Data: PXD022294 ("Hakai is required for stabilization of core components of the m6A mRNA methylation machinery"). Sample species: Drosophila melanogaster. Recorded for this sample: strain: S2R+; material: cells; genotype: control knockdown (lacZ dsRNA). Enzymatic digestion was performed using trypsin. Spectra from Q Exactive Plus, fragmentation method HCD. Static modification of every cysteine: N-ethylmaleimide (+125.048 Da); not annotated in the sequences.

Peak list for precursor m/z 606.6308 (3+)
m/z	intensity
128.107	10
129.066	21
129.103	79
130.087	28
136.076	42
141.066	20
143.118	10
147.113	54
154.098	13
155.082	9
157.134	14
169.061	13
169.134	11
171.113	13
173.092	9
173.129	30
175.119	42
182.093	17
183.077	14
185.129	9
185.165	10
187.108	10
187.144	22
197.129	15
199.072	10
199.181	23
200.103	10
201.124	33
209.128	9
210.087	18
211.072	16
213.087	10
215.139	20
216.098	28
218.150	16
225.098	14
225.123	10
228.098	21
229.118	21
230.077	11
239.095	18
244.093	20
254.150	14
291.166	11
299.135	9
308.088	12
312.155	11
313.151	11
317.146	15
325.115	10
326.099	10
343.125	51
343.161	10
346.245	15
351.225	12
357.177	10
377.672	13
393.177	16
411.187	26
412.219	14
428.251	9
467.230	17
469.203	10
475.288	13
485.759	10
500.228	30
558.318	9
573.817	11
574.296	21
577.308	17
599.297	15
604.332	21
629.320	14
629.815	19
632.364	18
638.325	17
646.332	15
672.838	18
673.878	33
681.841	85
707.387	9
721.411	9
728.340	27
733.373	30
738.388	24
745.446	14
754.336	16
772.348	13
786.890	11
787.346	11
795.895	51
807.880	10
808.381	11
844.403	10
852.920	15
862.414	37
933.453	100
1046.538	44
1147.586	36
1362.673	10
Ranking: {"[Acetyl]-ANDLSQTLAEEEEKAK": "tentative"}
Measured neutral mass: 1816.871 Da
Fragment matches: y1-H2O = 129.103, y1-NH3 = 130.087, y1 = 147.113, internal-LA-CO = 157.134, internal-LA = 185.129, internal-TL-CO = 187.144, internal-TL-H2O = 197.129, a2 = 200.103, y2-NH3 = 201.124, b2-H2O = 210.087, b2-NH3 = 211.072, internal-TL = 215.139, internal-SQ = 216.098, y2 = 218.150, b2 = 228.098, internal-DL = 229.118, internal-ND = 230.077, internal-SQT-H2O = 299.135, internal-SQT = 317.146, b3-H2O = 325.115, b3-NH3 = 326.099, b3 = 343.125, internal-NDL = 343.161, y3 = 346.245, y8²⁺ = 467.230, y4 = 475.288, y10²⁺ = 574.296, y5 = 604.332, y11-H2O²⁺ = 629.320, y11-NH3²⁺ = 629.815, y11²⁺ = 638.325, y12-H2O²⁺ = 672.838, y12²⁺ = 681.841, y6 = 733.373, y13²⁺ = 738.388, b7-H2O = 754.336, b7 = 772.348, y14-H2O²⁺ = 786.890, y14²⁺ = 795.895, y7-H2O = 844.403, y15²⁺ = 852.920, y7 = 862.414, y8 = 933.453, y9 = 1046.538, y10 = 1147.586, y12 = 1362.673